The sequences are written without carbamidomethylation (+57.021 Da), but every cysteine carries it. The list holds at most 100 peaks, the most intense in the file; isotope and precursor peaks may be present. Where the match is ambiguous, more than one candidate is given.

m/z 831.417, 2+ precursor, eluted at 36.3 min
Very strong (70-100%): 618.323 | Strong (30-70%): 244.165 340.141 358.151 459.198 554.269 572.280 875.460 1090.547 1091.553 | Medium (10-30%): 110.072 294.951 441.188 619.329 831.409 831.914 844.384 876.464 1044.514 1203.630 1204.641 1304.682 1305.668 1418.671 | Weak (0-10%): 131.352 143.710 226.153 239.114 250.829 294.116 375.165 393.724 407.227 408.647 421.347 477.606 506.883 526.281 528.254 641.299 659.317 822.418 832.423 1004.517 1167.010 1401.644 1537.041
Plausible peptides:
1. GYHTLSQGSLPNYPK (99%)
Chemical formula: C75H112N20O23
Theoretical neutral mass: 1660.8209 Da
Protein: tRNA (cytosine(34)-C(5))-methyltransferase, mitochondrial (NSUN3, Q9H649)
Measured neutral mass: 1660.819 Da
Marked peaks: y2 (244.165); y3 (407.227); y5 (618.323); y8 (875.460); y10 (1090.547); y11 (1203.630); y12 (1304.682); b3 (358.151); b4 (459.198); b5 (572.280); b6 (659.317); b8 (844.384); b10 (1044.514); b13 (1418.671); y2-H2O (226.153); b3-H2O (340.141); b4-H2O (441.188); b5-H2O (554.269); b6-H2O (641.299); b13-NH3 (1401.644); parent-H2O(2+) (822.418); internal HT (239.114); internal PNY (375.165); imm H (110.072); y5+i (619.329); y8+i (876.464); y10+i (1091.553); y11+i (1204.641)

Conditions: Biological source: Homo sapiens. Digestion protease: trypsin. Method used for fragmentation: HCD.